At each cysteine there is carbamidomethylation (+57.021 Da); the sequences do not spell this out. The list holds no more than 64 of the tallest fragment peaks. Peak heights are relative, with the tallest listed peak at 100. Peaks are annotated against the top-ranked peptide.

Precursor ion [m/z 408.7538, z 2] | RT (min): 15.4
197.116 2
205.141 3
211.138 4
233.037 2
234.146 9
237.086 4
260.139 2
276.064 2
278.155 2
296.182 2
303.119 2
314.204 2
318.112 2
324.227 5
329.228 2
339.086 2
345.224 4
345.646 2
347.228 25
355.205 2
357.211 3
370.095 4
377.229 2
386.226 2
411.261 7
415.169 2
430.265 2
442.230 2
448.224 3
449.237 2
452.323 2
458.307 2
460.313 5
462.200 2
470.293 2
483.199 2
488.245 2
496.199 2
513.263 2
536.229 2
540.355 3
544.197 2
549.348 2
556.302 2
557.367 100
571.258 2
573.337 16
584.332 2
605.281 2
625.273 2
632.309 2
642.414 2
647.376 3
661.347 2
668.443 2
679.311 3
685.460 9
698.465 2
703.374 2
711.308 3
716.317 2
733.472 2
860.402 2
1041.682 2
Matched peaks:
234.146,y2 +SK
347.228,y3 +I
460.313,y4 +I
557.367,y5 +P
685.460,y6 +K
260.139,b2 +MK
668.443,y6-17
324.227,internal PII
411.261,internal PIIS
452.323,internal KPII
Top hit: MKPIISK
Chance of being right: 50%
Lower-ranked matches: MKPILSK - 50%

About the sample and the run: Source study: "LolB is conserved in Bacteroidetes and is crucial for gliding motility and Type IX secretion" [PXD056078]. Biological source: Flavobacterium johnsoniae. Digestion enzyme: trypsin. The mass spectrometer used for acquisition was timsTOF Pro.